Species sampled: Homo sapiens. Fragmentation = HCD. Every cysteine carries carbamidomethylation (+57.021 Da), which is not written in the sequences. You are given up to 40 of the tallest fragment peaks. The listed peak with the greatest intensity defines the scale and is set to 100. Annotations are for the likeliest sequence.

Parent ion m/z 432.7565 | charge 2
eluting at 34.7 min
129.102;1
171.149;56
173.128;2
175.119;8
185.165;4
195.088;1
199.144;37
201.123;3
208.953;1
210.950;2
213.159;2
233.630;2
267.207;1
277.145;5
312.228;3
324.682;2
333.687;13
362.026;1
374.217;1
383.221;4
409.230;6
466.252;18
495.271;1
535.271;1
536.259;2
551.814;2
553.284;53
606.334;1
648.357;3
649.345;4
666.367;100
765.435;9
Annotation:
- 175.119: y1
- 409.230: y3
- 466.252: y4
- 233.630: y4^2+
- 553.284: y5
- 277.145: y5^2+
- 666.367: y6
- 333.687: y6^2+
- 765.435: y7
- 383.221: y7^2+
- 199.144: b2
- 312.228: b3
- 535.271: y5-H2O
- 536.259: y5-NH3
- 648.357: y6-H2O
- 649.345: y6-NH3
- 324.682: y6-H2O^2+
- 374.217: y7-H2O^2+
- 171.149: a2
- 173.128: LS-CO internal
- 185.165: VL-CO internal
- 201.123: LS internal
- 213.159: VL internal
Interpretation: VVLSGPHR
Estimated confidence: 0.99
Alternative assignments: -
Molecular formula: C38H65N13O10
Protein match: G-patch domain and KOW motifs-containing protein (GPKOW, Q92917)
Location: 248-255
Species: Homo sapiens
Precursor neutral mass: 863.498 Da
Order not fixed by the main ion series: P6-H7